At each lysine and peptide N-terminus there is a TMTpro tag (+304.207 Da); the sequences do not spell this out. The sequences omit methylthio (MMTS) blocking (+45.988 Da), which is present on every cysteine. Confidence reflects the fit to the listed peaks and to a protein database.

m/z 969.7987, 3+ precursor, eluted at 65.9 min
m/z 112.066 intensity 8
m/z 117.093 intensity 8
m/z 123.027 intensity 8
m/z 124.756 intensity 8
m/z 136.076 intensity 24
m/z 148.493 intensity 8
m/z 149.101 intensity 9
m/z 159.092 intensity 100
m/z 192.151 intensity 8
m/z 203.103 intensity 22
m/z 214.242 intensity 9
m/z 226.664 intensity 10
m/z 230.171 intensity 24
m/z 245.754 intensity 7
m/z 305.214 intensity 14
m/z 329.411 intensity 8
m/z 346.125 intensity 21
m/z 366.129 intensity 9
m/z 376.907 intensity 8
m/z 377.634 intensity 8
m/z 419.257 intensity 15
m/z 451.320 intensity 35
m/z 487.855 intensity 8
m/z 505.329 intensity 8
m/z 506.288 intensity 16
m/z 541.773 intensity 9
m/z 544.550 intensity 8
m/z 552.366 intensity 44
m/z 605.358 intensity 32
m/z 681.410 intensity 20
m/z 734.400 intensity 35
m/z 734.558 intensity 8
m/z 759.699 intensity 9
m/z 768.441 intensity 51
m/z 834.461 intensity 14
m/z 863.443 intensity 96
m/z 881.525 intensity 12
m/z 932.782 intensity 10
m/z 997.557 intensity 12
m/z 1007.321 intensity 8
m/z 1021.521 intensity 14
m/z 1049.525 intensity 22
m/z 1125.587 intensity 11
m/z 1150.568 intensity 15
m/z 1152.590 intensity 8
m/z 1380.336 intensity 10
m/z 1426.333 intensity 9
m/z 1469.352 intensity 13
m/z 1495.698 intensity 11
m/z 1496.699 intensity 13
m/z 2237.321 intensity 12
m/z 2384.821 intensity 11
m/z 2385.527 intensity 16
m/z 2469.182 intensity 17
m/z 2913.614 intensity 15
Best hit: NSVEEWTTEDWTEDLSETK, probability 99%
Molecular formula: C114[13C]14H193N25[15N]4O47 | Calculated mass: 2906.3955 Da | Precursor mass error: -7.3 ppm | Bonds covered: 14 of 18 | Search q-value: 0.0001 | Source protein: Ubiquitin-associated protein 2 (UBAP2, Q5T6F2) | Protein's organism: Homo sapiens | Observed mass: 2906.374 Da
Fragment matches:
- immonium W, 159.092
- int(TT), 203.103
- whole tag, 305.214
- int(TED), 346.125
- b1, 419.257
- y1, 451.320
- b2, 506.288
- y2, 552.366
- b3, 605.358
- y3, 681.410
- b4, 734.400
- y4, 768.441
- b5, 863.443
- y5, 881.525
- a6, 1021.521
- b6, 1049.525
- y7, 1125.587
- b7, 1150.568
- b10, 1495.698
- b10 isotope, 1496.699

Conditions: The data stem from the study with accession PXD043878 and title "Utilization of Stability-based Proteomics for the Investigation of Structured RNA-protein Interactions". The sample derives from Homo sapiens. Conditions of this sample: strain: LNCaP; material: nuclear lysate. Protease used: trypsin. Spectra from Orbitrap Exploris 480, fragmentation method HCD.